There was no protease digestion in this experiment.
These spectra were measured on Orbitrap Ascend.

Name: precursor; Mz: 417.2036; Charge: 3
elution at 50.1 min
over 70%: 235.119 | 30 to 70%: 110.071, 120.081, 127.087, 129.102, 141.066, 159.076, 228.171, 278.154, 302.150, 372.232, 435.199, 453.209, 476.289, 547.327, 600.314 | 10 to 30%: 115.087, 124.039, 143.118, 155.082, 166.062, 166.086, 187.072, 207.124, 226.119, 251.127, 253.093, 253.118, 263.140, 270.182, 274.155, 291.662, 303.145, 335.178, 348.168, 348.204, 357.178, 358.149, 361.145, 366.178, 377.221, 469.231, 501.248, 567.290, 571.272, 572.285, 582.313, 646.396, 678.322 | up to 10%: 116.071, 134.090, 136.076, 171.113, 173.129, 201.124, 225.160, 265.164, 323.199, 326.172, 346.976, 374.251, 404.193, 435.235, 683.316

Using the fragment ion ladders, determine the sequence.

In neutral form, the 3+ precursor at m/z 417.2036 has a mass of 1248.589 Da.

y-ion series, C-terminus onward, starting at 19.018 (water plus a proton):
y1 166.086: +147.068 = F
y2 303.145: +137.059 = H
y3 404.193: +101.048 = T
y4 501.248: +97.055 = P
y5 572.285: +71.037 = A
Between the last y ion and the whole peptide (MH+): 677.31 = an unresolved gap

b series | from N-terminus | start H+ (1.007):
b2 253.093: +252.086 = a gap consistent with D + H
b3 366.178: +113.085 = L/I
b4 453.209: +87.031 = S
b6 678.322: +225.113 = a gap consistent with P + Q

So far the sequence reads <gap 252.086>LS<gap 225.113>APTHF, with masses in place of the unread parts. Any L could be I.

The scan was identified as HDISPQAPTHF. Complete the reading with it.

252.086 Da is HD, whose residues add up to 252.086.
225.113 Da is PQ, whose residues add up to 225.111.
Calculated mass 1248.589 Da; observed 1248.589 Da.

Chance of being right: 99%
Fragment matches:
- 120.081: imm. F
- 453.209: b4
- 110.071: imm. H
- 435.199: b4-H2O
- 303.145: y2
- 253.093: b2
- 501.248: y4
- 678.322: b6
- 166.086: y1
- 572.285: y5
- 251.127: y4++
- 366.178: b3
- 348.168: b3-H2O
- 683.316: y6-NH3
- 404.193: y3